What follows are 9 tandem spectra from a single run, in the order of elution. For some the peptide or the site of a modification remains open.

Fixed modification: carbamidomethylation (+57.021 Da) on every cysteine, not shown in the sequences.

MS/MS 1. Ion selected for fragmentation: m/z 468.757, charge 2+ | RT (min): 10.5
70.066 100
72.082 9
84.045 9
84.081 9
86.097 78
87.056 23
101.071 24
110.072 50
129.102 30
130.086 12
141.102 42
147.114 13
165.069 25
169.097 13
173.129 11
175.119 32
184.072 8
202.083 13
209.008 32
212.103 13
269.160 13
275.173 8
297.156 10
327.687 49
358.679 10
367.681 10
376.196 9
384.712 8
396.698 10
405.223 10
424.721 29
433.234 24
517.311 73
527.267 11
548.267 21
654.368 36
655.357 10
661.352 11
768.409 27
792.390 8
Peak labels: [(70.066, "P immonium"), (72.082, "V immonium"), (87.056, "N immonium"), (110.072, "H immonium"), (141.102, "a2"), (169.097, "b2"), (175.119, "y1"), (212.103, "int(PN)"), (327.687, "y6^2"), (376.196, "y7-17^2"), (384.712, "y7^2"), (424.721, "y8-17^2"), (433.234, "y8^2"), (517.311, "y5"), (654.368, "y6"), (768.409, "y7")]
Sequences that fit:
  APNHGVVSR: 85%
  none of these: 15%

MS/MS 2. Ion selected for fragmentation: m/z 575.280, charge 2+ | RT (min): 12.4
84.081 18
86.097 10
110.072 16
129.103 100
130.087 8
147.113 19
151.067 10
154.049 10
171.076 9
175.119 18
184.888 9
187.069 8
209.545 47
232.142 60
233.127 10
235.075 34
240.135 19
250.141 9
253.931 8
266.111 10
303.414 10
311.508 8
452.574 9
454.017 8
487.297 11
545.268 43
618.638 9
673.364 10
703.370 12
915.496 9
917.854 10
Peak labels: [(84.081, "K-17 immonium"), (86.097, "L/I immonium"), (171.076, "b2-64"), (175.119, "y1"), (232.142, "y2"), (235.075, "b2"), (545.268, "y5"), (673.364, "y6"), (915.496, "y8")]
Sequences that fit:
  SM(+15.99)LEKPTDGR: 85%
  none of these: 15%

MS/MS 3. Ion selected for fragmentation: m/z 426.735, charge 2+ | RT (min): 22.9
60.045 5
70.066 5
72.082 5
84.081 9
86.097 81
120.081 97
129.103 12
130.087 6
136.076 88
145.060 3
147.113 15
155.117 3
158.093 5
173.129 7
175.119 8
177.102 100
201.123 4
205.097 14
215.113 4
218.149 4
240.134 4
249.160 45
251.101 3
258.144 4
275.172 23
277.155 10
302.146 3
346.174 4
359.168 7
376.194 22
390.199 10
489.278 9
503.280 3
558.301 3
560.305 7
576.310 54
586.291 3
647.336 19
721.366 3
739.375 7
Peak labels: [(60.045, "S immonium"), (72.082, "V immonium"), (86.097, "L/I immonium"), (136.076, "Y immonium"), (145.060, "int(SG)"), (158.093, "y1-17"), (173.129, "int(VT-28)"), (175.119, "y1"), (201.123, "int(VT)"), (215.113, "y2-17"), (249.160, "a2"), (277.155, "b2"), (359.168, "y4-17"), (376.194, "y4"), (558.301, "y6-18"), (576.310, "y6"), (721.366, "y7-18"), (739.375, "y7")]
Sequences that fit:
  LYVTSGGR: 80%
  none of these: 20%
Probably mixed in: GFSGLDGAK, 2+, precursor 426.22. Ions: y1 147.113, b2 205.097, y2 218.149, y3 275.172, y4 390.199, y5 503.280, y6 560.305, y7 647.336

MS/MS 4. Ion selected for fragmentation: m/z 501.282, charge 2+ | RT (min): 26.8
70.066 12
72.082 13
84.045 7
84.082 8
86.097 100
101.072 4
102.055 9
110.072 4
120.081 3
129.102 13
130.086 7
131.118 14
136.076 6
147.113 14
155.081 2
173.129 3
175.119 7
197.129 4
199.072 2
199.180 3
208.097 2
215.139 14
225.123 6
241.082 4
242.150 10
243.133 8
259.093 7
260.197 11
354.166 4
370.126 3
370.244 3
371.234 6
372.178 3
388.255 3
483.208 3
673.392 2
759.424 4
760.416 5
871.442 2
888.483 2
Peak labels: [(84.045, "E-18 immonium"), (84.082, "K-17 immonium"), (86.097, "L/I immonium"), (102.055, "E immonium"), (129.102, "y1-18"), (130.086, "y1-17"), (147.113, "y1"), (215.139, "a2"), (225.123, "b2-18"), (241.082, "int(EE-18)"), (243.133, "b2"), (259.093, "int(EE)"), (260.197, "y2"), (354.166, "b3-18"), (372.178, "b3"), (759.424, "y7"), (871.442, "y8-17")]
Sequences that fit:
  LEEAEGIIK: 80%
  none of these: 20%

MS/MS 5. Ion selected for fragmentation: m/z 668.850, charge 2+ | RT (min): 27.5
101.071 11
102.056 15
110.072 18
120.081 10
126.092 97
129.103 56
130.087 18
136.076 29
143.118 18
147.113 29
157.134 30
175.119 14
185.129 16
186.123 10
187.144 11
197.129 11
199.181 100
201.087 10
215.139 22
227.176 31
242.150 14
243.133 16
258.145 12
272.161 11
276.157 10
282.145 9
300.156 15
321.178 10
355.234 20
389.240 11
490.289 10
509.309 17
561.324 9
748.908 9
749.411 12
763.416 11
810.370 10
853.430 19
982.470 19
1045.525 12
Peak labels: no ion series assigned
Sequences that fit: unidentified

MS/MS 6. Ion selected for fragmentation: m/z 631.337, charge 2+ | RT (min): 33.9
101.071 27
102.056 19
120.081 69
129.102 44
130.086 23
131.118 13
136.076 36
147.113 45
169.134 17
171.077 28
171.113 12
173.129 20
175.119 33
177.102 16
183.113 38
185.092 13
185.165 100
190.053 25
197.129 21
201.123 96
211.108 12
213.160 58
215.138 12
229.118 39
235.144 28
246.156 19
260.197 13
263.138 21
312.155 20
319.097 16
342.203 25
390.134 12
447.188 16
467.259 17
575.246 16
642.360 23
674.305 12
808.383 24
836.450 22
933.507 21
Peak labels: no ion series assigned
Sequences that fit: not identified

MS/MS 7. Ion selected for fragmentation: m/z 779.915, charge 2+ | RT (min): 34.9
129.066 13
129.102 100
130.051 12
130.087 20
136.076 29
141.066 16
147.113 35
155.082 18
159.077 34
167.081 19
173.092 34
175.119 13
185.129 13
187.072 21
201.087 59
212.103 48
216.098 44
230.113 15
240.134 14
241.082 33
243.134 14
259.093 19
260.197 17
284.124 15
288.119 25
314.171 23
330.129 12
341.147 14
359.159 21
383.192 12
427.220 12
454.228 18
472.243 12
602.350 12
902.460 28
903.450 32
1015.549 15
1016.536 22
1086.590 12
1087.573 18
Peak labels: [(129.102, "y1-18"), (130.087, "y1-17"), (136.076, "Y immonium"), (147.113, "y1"), (212.103, "b2-18"), (230.113, "b2"), (359.159, "y3-17"), (454.228, "b4-18"), (472.243, "b4"), (903.450, "y7"), (1016.536, "y8"), (1087.573, "y9")]
Sequences that fit:
  QTLEALNYLHDNK: 55%
  none of these: 45%

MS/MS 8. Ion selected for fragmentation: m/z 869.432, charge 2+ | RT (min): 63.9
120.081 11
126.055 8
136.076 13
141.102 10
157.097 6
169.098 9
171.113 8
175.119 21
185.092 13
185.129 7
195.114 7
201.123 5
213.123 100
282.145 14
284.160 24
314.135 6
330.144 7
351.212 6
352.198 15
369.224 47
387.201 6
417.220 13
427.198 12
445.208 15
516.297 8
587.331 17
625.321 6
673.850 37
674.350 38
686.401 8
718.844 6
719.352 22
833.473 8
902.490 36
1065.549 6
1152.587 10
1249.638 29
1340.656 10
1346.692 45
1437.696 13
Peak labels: no ion series assigned
Sequences that fit: no confident match

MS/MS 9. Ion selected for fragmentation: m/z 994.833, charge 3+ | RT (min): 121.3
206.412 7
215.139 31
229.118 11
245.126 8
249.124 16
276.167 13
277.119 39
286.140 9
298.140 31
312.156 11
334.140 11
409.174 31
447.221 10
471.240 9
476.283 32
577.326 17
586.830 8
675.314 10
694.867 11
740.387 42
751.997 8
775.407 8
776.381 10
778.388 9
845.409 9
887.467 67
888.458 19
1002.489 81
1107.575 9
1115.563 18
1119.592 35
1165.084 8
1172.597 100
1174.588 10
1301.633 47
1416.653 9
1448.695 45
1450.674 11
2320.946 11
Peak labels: no ion series assigned
Sequences that fit: unassigned

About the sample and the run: Species: Felis catus. Resource study building a PeptideAtlas of the domestic cat proteome from immortalized feline cell lines, several tissues and serum using DDA proteomics. Tissues come from a single healthy cat, acquired as technical replicate runs; the aim is identification coverage, not comparison between groups. Tissue homogenized in 8 M urea, reduced (TCEP), alkylated (iodoacetamide), trypsin digested, C18 cleaned; nanoLC DDA on Q Exactive HF, mostly 4 h gradients, three replicate runs per tissue. The sample: material: brain tissue; health: healthy. Protein cleavage by trypsin. Fragment spectra were generated by HCD and measured on Q Exactive HF.